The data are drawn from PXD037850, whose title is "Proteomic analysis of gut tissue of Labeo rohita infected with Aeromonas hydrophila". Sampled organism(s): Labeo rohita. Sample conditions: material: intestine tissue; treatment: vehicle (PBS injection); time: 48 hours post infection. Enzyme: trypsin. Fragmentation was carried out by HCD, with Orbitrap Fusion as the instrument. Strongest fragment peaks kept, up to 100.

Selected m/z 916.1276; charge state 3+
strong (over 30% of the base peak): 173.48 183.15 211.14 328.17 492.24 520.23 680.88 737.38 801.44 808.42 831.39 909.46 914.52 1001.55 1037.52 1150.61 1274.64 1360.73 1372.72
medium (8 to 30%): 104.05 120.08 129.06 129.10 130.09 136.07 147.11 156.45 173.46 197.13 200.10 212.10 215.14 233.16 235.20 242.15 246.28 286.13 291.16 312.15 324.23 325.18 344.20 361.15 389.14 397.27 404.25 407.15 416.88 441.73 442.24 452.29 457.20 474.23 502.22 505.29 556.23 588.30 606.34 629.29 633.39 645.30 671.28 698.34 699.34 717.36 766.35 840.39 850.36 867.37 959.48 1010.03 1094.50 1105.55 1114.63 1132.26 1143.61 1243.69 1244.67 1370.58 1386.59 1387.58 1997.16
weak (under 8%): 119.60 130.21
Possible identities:
1) IGDSFPVDPNNTEPLIQTAMTTLGSK | very high
Modified residues: none; Chemical formula: C119H192N30O42S; Precursor mass error: +2.9 ppm; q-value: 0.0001; Observed mass: 2745.361 Da
Identified fragments: y10 = 1037.52, y13 = 1360.73, y9 = 909.46, y13 2+ = 680.88, y7 = 737.38, b5 = 520.23, y8 = 808.42, b8 = 831.39, a5 = 492.24, y11 = 1150.61, y6 = 606.34, internal PVD = 312.15, b13 iso1 = 1387.58, b13 = 1386.59, internal PNNTE = 556.23, y3 = 291.16, internal GDSF = 407.15, internal PLI = 324.23, y1 = 147.11, y4 = 404.25, b5-H2O = 502.22, internal PLIQ = 452.29, imm(F) = 120.08, y21-NH3 2+ = 1105.55, y5 = 505.29, imm(M) = 104.05, b7-H2O = 698.34, y1-H2O = 129.10, internal FPV = 344.20, b3 = 286.13, y1-NH3 = 130.09
Another precursor seems to contribute: LTMLEELSLAENQLVK (2+, m/z 916.00): b2 = 215.14, b5 = 588.30, y7 = 801.44, y8 = 914.52, y9 = 1001.55, y12 = 1372.72